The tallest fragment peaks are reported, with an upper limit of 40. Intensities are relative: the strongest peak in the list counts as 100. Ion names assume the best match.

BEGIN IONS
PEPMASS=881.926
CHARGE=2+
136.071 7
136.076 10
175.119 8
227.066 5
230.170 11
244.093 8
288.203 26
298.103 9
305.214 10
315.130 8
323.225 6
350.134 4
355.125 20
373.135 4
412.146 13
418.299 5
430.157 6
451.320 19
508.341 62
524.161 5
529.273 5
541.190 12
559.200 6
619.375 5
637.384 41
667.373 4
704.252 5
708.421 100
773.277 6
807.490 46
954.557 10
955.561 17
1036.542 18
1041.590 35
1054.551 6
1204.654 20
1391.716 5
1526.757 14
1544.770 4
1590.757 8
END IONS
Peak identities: 451.320 [y1]; 508.341 [y2]; 637.384 [y3]; 708.421 [y4]; 807.490 [y5]; 954.557 [y6]; 1041.590 [y7]; 1204.654 [y8]; 373.135 [b3]; 430.157 [b4]; 559.200 [b5]; 619.375 [y3-H2O]; 227.066 [b2-H2O]; 355.125 [b3-H2O]; 412.146 [b4-H2O]; 541.190 [b5-H2O]; 704.252 [b6-H2O]; 244.093 [int. DQ]; 315.130 [int. QGE]; 350.134 [int. GEY]; 136.076 [imm. Y]; 305.214 [tag ion]
Top hit: EDQGEYSFVAEGK(+304.21)
Reliability: almost certain, 99%
Mods: a TMTpro tag on K13
Formula: C71[13C]7H116N16[15N]2O28
Calculated monoisotopic mass: 1761.8382 Da
Explained intensity: 74%
Species: Python bivittatus

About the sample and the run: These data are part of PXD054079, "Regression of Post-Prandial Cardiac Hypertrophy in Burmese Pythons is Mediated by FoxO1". Organism(s): Python bivittatus. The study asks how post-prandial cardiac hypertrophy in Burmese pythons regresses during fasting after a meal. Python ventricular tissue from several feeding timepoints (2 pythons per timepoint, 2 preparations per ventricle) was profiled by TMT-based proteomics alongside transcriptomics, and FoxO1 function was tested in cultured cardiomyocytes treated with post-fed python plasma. The sample: material: heart ventricle tissue; mixed: pooled feeding timepoints (TMT multiplex). Peptides were produced with trypsin as the protease. Which instrument? Q Exactive HF-X. The peak lists were processed by MaxQuant, which moves fragments of known charge to their 1+ m/z.